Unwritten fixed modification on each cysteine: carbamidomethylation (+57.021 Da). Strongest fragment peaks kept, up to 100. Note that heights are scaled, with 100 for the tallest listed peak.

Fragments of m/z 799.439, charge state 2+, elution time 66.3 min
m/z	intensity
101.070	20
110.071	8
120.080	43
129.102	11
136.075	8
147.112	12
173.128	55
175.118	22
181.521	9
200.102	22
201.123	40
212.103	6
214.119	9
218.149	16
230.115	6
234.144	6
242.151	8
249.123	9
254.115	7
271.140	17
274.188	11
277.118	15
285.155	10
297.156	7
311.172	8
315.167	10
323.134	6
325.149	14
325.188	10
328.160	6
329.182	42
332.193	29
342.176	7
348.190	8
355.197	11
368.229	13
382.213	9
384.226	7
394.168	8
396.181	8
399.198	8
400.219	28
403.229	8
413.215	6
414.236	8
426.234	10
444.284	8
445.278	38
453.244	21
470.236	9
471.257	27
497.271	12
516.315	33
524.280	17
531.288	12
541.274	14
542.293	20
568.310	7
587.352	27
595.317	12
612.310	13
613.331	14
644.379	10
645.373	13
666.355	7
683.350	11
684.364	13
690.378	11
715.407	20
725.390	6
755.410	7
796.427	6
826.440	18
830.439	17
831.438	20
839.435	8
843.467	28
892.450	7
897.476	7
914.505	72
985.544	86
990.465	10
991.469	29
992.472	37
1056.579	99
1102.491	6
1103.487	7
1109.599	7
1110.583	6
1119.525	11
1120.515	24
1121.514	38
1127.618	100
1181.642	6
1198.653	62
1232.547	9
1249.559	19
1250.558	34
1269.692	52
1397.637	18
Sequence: SLQAAAAAAQQAALNAK (0.99)
Modified residues: none
Elemental formula: C67H116N22O23
Calculated monoisotopic mass: 1596.8584 Da
Cleavages seen: 15 of 16
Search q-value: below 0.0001
Protein match: SWI2/SNF2-containing PHD finger protein (TGME49_236970, S8EW83)
Taxon: Toxoplasma gondii
Neutral mass: 1596.863 Da
Order not fixed by the main ion series: S1-L2
Peak assignments: immonium Q = 101.070, y1-H2O = 129.102, y1 = 147.112, a2 = 173.128, int. QA = 200.102, b2 = 201.123, int. AAA = 214.119, y2 = 218.149, int. LQ = 242.151, int. QAA = 271.140, int. AAAA = 285.155, b3-H2O = 311.172, y3-NH3 = 315.167, int. AQQ = 328.160, b3 = 329.182, y3 = 332.193, int. QAAA = 342.176, b4-H2O = 382.213, int. LQAA = 384.226, int. AAQQ = 399.198, b4 = 400.219, y4 = 445.278, b5-H2O = 453.244, b5 = 471.257, y5 = 516.315, b6-H2O = 524.280, b6 = 542.293, y6 = 587.352, b7-H2O = 595.317, b7 = 613.331, b8-H2O = 666.355, b8 = 684.364, y7 = 715.407, b9 = 755.410, y8-NH3 = 826.440, y8 = 843.467, y9-NH3 = 897.476, y9 = 914.505, y10 = 985.544, y11 = 1056.579, y12-NH3 = 1110.583, y12 = 1127.618, y13 = 1198.653, y14 = 1269.692
Further peaks fit a co-eluting peptide: SLFEECGEIQEVR, 2+, precursor 798.37. Ions: y1 = 175.118, y2 = 274.188, b3 = 348.190, y3 = 403.229, y4 = 531.288, y7 = 830.439, y8 = 990.465

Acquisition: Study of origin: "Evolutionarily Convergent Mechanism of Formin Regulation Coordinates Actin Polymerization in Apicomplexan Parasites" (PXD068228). Material from Toxoplasma gondii ME49 was analysed. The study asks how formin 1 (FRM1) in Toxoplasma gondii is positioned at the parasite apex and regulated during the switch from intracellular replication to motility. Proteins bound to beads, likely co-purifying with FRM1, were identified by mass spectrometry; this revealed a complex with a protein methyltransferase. The sample: strain: ME49; extract: in-gel tryptic digest. Digestion protease: trypsin. Acquisition was done on Orbitrap Eclipse.